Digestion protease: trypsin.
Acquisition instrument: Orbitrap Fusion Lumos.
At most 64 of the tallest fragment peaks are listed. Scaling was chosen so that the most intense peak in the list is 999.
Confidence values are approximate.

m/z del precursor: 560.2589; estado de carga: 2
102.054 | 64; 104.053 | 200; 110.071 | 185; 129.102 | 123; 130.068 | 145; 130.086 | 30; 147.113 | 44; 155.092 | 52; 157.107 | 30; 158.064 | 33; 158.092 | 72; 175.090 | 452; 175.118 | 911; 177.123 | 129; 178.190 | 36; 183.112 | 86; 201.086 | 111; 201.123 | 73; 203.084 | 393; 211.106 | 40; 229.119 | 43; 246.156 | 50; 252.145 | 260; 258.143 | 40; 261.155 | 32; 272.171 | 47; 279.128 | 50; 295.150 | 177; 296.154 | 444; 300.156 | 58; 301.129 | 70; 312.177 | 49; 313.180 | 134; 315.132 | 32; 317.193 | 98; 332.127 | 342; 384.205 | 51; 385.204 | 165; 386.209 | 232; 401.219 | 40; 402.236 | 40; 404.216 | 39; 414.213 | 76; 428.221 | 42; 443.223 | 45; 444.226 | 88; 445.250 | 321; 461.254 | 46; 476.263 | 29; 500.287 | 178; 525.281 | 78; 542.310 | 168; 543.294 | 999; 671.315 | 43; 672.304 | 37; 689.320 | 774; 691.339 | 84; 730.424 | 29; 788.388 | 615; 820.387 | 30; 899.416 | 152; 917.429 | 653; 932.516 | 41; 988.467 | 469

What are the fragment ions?
* 175.118 = y1 +R
* 246.156 = y2 +A
* 317.193 = y3 +A
* 445.250 = y4 +Q
* 689.320 = y6 +ED
* 788.388 = y7 +V
* 917.429 = y8 +E
* 988.467 = y9 +A
* 203.084 = b2 +MA
* 332.127 = b3 +E
* 157.107 = y1-H2O
* 158.092 = y1-NH3
* 428.221 = y4-NH3
* 671.315 = y6-H2O
* 899.416 = y8-H2O
* 175.090 = a2
* 201.086 = internal-AE
* 201.123 = internal-EV-CO
* 211.106 = internal-EV-H2O
* 229.119 = internal-EV
* 300.156 = internal-AEV
* 315.132 = internal-DQA
* 102.054 = Imm-E
* 104.053 = Imm-M

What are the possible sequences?
MAEVEDQAAR 0.99

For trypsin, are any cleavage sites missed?
There are none.